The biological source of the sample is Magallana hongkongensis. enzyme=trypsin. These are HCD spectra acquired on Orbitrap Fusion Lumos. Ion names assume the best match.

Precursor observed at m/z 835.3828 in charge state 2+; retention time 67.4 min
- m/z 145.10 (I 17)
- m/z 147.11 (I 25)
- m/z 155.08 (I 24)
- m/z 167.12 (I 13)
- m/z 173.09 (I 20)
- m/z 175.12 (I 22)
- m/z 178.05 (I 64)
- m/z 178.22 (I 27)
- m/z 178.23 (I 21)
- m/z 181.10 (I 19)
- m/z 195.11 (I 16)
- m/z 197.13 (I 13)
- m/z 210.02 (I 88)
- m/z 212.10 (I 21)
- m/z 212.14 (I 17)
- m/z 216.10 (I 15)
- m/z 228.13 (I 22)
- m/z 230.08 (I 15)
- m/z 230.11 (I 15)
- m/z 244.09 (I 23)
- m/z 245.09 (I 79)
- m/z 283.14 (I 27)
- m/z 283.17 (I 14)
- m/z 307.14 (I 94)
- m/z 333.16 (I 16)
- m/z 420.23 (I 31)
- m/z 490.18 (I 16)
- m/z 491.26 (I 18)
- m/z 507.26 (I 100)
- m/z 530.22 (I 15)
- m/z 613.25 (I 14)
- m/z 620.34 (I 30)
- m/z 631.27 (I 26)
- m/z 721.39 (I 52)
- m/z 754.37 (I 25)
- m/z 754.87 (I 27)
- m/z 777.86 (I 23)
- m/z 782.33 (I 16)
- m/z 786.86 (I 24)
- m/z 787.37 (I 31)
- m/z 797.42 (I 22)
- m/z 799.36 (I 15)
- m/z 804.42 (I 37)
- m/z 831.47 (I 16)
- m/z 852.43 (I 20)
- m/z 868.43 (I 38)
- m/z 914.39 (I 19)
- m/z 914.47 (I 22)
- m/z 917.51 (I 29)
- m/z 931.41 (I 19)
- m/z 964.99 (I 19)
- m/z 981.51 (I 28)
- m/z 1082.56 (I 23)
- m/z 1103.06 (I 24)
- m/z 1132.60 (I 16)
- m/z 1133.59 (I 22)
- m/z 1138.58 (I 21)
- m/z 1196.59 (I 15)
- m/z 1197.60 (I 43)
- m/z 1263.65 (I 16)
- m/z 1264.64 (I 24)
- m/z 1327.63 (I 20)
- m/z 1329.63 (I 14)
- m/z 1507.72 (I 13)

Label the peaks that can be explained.
y1 +K = 147.11 | y2 +C(+57.02) = 307.14 | y3 +L = 420.23 | y4 +S = 507.26 | y5 +L = 620.34 | y6 +T = 721.39 | y7 +M(+15.99) = 868.43 | y8 +L = 981.51 | y8++ = 491.26 | y9 +T = 1082.56 | y10 +N = 1196.59 | y11 +M = 1327.63 | b2 +NP = 212.10 | y7-CH4SO = 804.42 | y8-CH4SO = 917.51 | y10-CH4SO = 1132.60 | y11-CH4SO = 1263.65 | y10-CH4SO 13C = 1133.59

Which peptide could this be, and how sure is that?
NPMMNTLM(+15.99)TLSLC(+57.02)K (probable)

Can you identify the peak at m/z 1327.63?
The peak at m/z 1327.63 belongs to y11, i.e. the last 11 residues (MNTLMTLSLCK), charge 1+.

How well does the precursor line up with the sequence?
The m/z calculates to 835.3926, so the error is -11.8 ppm.

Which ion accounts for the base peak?
The signal at m/z 507.26 corresponds to y4, namely the last 4 residues (SLCK), charge 1+.